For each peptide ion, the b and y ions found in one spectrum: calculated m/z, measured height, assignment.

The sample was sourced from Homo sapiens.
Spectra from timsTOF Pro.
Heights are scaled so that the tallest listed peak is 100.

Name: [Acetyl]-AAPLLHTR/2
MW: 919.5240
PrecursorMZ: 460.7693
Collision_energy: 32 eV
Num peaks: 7
282.145 52 b3+
395.229 39 b4+
413.226 65 y3+
508.313 20 b5+
526.310 100 y4+
639.394 70 y5+
736.446 40 y6+

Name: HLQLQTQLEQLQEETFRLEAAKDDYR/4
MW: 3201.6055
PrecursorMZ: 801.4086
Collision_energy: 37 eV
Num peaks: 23
246.650 58 b4++
338.182 54 y2+
379.209 38 b3+
425.233 75 b7++
453.209 45 y3+
492.293 52 b4+
546.296 41 b9++
610.325 76 b10++
620.352 82 b5+
721.399 22 b6+
742.878 69 y12++
767.368 55 y6+
807.400 63 y13++
838.405 35 y7+
849.458 38 b7+
871.921 66 y14++
935.950 100 y15++
962.542 37 b8+
992.492 45 y16++
1056.521 66 y17++
1121.043 70 y18++
1177.585 51 y19++
1219.643 60 b10+

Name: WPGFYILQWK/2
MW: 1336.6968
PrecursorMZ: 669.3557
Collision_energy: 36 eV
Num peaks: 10
333.192 67 y2+
341.161 100 b3+
461.251 79 y3+
574.335 34 y4+
687.419 57 y5+
850.482 66 y6+
877.461 40 b7+
997.551 45 y7+
1054.572 78 y8+
1151.625 59 y9+

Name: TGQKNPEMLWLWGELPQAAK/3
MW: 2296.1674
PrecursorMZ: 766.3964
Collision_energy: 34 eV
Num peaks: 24
415.230 66 b4+
443.708 71 b8++
500.250 69 b9++
500.267 72 y9++
514.298 100 y5+
529.273 76 b5+
556.809 47 y10++
593.290 94 b10++
626.326 6 b6+
627.382 43 y6+
649.832 69 b11++
649.848 50 y11++
742.871 64 b12++
755.368 46 b7+
756.425 71 y7+
771.382 42 b13++
813.446 50 y8+
886.409 25 b8+
999.493 7 b9+
999.526 75 y9+
1112.610 33 y10+
1185.572 34 b10+
1298.656 31 b11+
1298.689 6 y11+

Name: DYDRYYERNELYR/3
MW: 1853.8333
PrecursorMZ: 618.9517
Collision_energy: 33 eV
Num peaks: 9
338.182 100 y2+
394.124 36 b3+
425.730 4 y6++
451.266 16 y3+
580.309 49 y4+
581.252 30 b8++
653.315 28 y9++
694.352 22 y5+
759.336 40 b11++

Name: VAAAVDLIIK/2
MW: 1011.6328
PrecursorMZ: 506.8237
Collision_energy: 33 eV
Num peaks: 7
242.150 100 b3+
486.365 64 y4+
601.392 21 y5+
700.460 85 y6+
771.497 11 y7+
842.535 36 y8+
913.572 78 y9+

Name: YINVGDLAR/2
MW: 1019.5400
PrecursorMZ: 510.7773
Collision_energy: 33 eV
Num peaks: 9
246.156 35 y2+
277.155 40 b2+
359.240 29 y3+
391.198 37 b3+
474.267 36 y4+
531.289 33 y5+
630.357 23 y6+
744.400 100 y7+
857.484 12 y8+

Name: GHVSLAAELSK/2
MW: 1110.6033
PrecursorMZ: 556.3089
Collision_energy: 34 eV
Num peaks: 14
234.145 30 y2+
347.229 56 y3+
381.188 73 b4+
476.271 84 y4+
494.272 59 b5+
547.309 100 y5+
565.309 76 b6+
618.346 60 y6+
636.346 99 b7+
731.430 57 y7+
765.389 91 b8+
818.462 73 y8+
878.473 61 b9+
917.530 62 y9+

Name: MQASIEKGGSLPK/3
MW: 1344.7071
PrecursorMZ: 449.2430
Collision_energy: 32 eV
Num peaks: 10
244.166 100 y2+
260.106 38 b2+
408.235 47 y8++
444.282 30 y4+
501.303 30 y5+
558.325 77 y6+
686.420 59 y7+
815.462 36 y8+
928.546 34 y9+
1015.578 55 y10+

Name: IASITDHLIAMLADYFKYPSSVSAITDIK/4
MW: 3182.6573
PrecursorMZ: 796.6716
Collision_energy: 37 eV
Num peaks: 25
272.160 51 b3+
467.266 64 y9++
476.271 52 y4+
518.295 78 b10++
589.356 73 y5+
660.393 81 y6+
675.876 82 b13++
738.378 38 b7+
747.425 48 y7+
846.493 89 y8+
851.462 64 b8+
859.954 100 y15++
933.525 48 y9+
952.986 89 y17++
1034.035 87 b18++
1035.583 48 b10+
1110.567 47 y20++
1117.610 8 y11+
1126.077 25 b20++
1166.624 41 b11+
1167.109 87 y21++
1219.127 59 b22++
1262.643 8 b23++
1280.673 46 y12+
1292.180 44 y23++